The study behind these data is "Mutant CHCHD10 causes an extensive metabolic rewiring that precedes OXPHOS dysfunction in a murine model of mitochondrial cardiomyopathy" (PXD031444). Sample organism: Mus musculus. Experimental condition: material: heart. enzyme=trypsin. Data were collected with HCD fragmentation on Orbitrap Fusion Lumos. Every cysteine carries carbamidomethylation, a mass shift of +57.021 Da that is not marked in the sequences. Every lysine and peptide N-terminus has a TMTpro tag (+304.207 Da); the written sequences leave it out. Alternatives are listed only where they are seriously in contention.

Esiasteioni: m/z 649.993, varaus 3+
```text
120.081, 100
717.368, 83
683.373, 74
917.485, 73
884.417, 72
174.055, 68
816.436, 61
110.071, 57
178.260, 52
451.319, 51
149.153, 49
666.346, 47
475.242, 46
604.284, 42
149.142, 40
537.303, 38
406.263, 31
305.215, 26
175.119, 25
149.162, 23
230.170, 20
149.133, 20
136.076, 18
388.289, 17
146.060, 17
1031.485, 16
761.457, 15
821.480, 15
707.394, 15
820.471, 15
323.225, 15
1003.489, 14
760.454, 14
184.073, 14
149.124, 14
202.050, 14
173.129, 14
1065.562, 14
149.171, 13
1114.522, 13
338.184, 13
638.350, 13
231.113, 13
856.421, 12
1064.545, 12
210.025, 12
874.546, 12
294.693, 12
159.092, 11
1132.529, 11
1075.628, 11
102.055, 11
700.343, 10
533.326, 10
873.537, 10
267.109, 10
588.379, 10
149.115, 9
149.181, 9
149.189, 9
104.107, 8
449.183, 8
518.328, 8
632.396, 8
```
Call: TMEW(diox)FTVLEHYR, probability 90%
Calculated monoisotopic mass: 1946.9521 Da; Protein: Myosin-binding protein C, cardiac-type (Mybpc3, O70468); Organism: Mus musculus; Measured neutral mass: 1946.957 Da
What each peak is:
```text
120.081, 100 = imm(F)
717.368, 83 = y5+
683.373, 74 = none
917.485, 73 = y7+
884.417, 72 = b4+
174.055, 68 = none
816.436, 61 = y6+
110.071, 57 = imm(H)
178.260, 52 = none
451.319, 51 = none
149.153, 49 = none
666.346, 47 = b3+
475.242, 46 = y3+
604.284, 42 = y4+
149.142, 40 = none
537.303, 38 = b2+
406.263, 31 = b1+
305.215, 26 = tag ion
175.119, 25 = y1+
149.162, 23 = none
230.170, 20 = none
149.133, 20 = none
136.076, 18 = imm(Y)
388.289, 17 = none
146.060, 17 = none
1031.485, 16 = b5+
761.457, 15 = none
821.480, 15 = none
707.394, 15 = none
820.471, 15 = none
323.225, 15 = none
1003.489, 14 = a5+
760.454, 14 = none
184.073, 14 = none
149.124, 14 = none
202.050, 14 = none
173.129, 14 = none
1065.562, 14 = none
149.171, 13 = none
1114.522, 13 = b6-H2O+
338.184, 13 = y2+
638.350, 13 = a3+
231.113, 13 = none
856.421, 12 = a4+
1064.545, 12 = y8+
210.025, 12 = none
874.546, 12 = none
294.693, 12 = none
159.092, 11 = imm(W)
1132.529, 11 = b6+
1075.628, 11 = none
102.055, 11 = imm(E)
700.343, 10 = y5-NH3+
533.326, 10 = none
873.537, 10 = none
267.109, 10 = internal EH
588.379, 10 = none
149.115, 9 = none
149.181, 9 = none
149.189, 9 = none
104.107, 8 = none
449.183, 8 = none
518.328, 8 = none
632.396, 8 = none
```